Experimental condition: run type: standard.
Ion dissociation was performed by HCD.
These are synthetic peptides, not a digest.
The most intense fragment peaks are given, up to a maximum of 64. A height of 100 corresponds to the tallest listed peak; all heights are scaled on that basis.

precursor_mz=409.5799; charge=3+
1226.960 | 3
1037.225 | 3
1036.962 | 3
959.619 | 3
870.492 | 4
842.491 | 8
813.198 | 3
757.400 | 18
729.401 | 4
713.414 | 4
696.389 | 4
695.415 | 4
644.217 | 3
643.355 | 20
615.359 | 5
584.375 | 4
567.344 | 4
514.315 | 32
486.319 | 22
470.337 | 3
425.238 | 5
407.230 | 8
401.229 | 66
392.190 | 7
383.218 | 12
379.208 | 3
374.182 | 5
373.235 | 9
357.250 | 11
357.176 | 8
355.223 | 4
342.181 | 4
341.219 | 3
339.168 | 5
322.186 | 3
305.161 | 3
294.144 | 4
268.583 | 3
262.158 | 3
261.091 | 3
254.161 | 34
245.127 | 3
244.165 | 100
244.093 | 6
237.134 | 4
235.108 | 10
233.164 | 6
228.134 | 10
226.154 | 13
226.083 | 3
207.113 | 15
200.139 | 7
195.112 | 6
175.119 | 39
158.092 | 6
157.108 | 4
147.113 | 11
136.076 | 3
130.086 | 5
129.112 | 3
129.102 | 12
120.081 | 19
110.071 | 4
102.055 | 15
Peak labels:
mz,ion
147.113,y_1 +K
244.165,y_2 +P
357.250,y_3 +I
470.337,y_4 +L
584.375,y_5 +N
713.414,y_6 +E
254.161,b_2 +RP
401.229,b_3 +F
514.315,b_4 +L
643.355,b_5 +E
322.186,b_5++
757.400,b_6 +N
379.208,b_6++
870.492,b_7 +L
129.102,y_1-H2O
130.086,y_1-NH3
226.154,y_2-H2O
567.344,y_5-NH3
695.415,y_6-H2O
696.389,y_6-NH3
237.134,b_2-NH3
383.218,b_3-H2O
129.112,a_1
373.235,a_3
486.319,a_4
615.359,a_5
729.401,a_6
842.491,a_7
200.139,int. NL-CO
226.083,int. EN-H2O
228.134,int. NL
244.093,int. EN
245.127,int. PF
339.168,int. LEN-H2O
341.219,int. NLI
357.176,int. LEN
102.055,E immonium
120.081,F immonium
Rank 1: RPFLENLIPK (99%)
Precursor error: -0.3 ppm; Explained intensity: 76%; Cleavages seen: 8 of 9; Observed mass: 1225.718 Da; Residues whose order the peaks leave open: R1-P2